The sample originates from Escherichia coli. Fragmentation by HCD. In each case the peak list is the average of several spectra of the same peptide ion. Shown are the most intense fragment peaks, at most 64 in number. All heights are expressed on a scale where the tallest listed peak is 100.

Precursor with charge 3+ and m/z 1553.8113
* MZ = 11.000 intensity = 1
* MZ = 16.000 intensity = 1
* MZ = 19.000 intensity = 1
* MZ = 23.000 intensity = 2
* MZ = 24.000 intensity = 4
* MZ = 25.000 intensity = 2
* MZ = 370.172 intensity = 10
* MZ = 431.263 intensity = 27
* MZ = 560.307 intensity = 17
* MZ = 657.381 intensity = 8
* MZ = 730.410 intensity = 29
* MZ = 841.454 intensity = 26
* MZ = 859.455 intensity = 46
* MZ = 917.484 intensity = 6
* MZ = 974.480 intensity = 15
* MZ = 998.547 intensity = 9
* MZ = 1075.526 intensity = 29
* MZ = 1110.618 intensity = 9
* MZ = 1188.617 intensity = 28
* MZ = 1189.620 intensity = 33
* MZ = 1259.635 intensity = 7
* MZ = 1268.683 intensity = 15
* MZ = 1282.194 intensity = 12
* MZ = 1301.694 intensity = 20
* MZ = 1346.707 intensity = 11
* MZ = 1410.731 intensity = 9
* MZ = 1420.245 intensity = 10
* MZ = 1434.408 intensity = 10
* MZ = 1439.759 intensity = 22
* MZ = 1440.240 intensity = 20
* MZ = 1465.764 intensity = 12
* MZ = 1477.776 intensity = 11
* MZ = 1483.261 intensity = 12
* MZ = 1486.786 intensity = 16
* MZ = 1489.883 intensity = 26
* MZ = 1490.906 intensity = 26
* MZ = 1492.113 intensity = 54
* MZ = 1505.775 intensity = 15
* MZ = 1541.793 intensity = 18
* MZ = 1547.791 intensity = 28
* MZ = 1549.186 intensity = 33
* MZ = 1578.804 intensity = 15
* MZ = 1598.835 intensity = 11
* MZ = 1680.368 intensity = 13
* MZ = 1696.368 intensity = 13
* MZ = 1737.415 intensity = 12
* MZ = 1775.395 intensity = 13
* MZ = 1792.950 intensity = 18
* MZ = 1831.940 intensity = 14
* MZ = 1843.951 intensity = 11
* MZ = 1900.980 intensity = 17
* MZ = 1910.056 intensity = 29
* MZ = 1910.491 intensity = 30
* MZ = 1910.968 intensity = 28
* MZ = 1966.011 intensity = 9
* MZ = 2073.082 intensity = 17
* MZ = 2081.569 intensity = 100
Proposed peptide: GQPSKPFVGVLSAGINAASPN(+0.98)KELAKEFLENYLLTDEGLEAVNK, probable; or GQPSKPFVGVLSAGIN(+0.98)AASPNKELAKEFLENYLLTDEGLEAVNK, unlikely
The fragments leave the site open.
Formula: C209H332N52O68
Calculated monoisotopic mass: 4658.4120 Da
Intensity explained: 65%
Bonds covered: 21 of 43
Fragment assignments, assuming the first: 370.17 b4; 431.26 y4; 560.31 y5; 730.41 y7; 841.45 b8; 859.46 y8; 974.48 y9; 1075.53 y10; 1110.62 b11; 1188.62 y11; 1189.62 y11 isotope; 1268.68 b13; 1282.19 b26++; 1301.69 y12; 1346.71 b27++; 1420.25 b28++; 1439.76 y25++; 1440.24 y25++ isotope; 1483.26 y26++; 1492.11 y42+++; 1547.79 prec-H2O+++; 1578.80 y14; 1696.37 y31++; 1775.40 y33++; 1792.95 b34++; 1831.94 y34++; 1900.98 b36++; 2073.08 y39-NH3++; 2081.57 y39++